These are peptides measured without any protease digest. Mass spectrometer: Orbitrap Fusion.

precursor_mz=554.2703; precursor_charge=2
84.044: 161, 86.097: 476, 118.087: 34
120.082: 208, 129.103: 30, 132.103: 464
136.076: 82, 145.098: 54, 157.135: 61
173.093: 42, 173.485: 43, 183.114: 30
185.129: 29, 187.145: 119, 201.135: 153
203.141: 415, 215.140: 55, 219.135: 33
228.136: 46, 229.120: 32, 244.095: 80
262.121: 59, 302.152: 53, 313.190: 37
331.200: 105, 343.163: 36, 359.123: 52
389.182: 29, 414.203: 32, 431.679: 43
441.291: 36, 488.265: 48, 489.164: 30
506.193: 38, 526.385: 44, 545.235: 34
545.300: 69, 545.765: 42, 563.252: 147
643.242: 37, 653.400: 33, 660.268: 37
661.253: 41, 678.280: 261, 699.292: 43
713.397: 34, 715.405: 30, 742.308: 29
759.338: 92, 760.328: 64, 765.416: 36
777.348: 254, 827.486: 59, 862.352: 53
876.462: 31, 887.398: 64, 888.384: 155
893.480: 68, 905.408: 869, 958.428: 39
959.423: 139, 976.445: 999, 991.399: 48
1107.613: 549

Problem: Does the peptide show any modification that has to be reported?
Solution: No, nothing to report.

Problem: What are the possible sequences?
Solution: ATFNEDVQAL
Chance of being right: 99%
Other candidates: none close

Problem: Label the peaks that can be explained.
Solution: 84.044 imm(E-H2O); 86.097 imm(L/I); 120.082 imm(F); 132.103 y(1); 145.098 a(2); 173.093 b(2); 185.129 y(2)-H2O; 203.141 y(2); 228.136 int(VQ); 244.095 int(NE); 262.121 int(FN); 302.152 b(3)-H2O; 313.190 y(3)-H2O; 331.200 y(3); 343.163 int(DVQ); 359.123 int(NED); 414.203 int(DVQA); 506.193 int(FNED); 545.235 b(5)-H2O; 545.300 y(5); 545.765 precursor-NH3^2; 563.252 b(5); 660.268 b(6)-H2O; 661.253 b(6)-NH3; 678.280 b(6); 759.338 b(7)-H2O; 760.328 b(7)-NH3; 777.348 b(7); 887.398 b(8)-H2O; 888.384 b(8)-NH3; 905.408 b(8); 958.428 b(9)-H2O; 959.423 b(9)-NH3; 976.445 b(9)

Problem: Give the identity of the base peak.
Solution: Assignment for m/z 976.445: b(9), i.e. the first 9 residues (ATFNEDVQA), charge 1+.

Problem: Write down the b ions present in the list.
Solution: b2, b5, b6, b7, b8 and b9.

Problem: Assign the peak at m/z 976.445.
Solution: At m/z 976.445: b(9), corresponding to the first 9 residues (ATFNEDVQA), charge 1+.